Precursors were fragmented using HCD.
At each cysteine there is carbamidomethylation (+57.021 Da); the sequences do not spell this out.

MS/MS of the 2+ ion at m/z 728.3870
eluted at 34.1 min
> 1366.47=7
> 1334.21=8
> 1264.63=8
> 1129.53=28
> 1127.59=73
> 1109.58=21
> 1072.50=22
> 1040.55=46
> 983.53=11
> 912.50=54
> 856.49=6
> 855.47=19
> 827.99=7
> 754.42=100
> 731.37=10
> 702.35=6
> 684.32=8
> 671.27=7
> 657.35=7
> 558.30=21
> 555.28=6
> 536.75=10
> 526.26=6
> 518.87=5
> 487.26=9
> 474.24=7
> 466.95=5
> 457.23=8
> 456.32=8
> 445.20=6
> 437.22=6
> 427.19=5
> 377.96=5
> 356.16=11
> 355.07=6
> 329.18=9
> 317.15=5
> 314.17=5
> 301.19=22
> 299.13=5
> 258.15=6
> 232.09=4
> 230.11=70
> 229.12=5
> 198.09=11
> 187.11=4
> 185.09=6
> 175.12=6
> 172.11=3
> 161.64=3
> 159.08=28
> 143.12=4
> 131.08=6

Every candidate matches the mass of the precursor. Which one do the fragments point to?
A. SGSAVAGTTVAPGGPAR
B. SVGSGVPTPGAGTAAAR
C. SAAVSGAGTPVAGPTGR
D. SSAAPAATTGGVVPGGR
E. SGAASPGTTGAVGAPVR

C, SAAVSGAGTPVAGPTGR.

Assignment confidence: 99%
Explained peaks:
m/z 131.08: a2
m/z 159.08: b2
m/z 175.12: y1
m/z 187.11: int(VS)
m/z 230.11: b3
m/z 258.15: int(AVS)
m/z 301.19: a4
m/z 329.18: b4
m/z 487.26: y5
m/z 526.26: b7-H2O
m/z 558.30: y6
m/z 684.32: b9-H2O
m/z 702.35: b9
m/z 754.42: y8
m/z 855.47: y9
m/z 912.50: y10
m/z 983.53: y11
m/z 1040.55: y12
m/z 1109.58: y13-H2O
m/z 1127.59: y13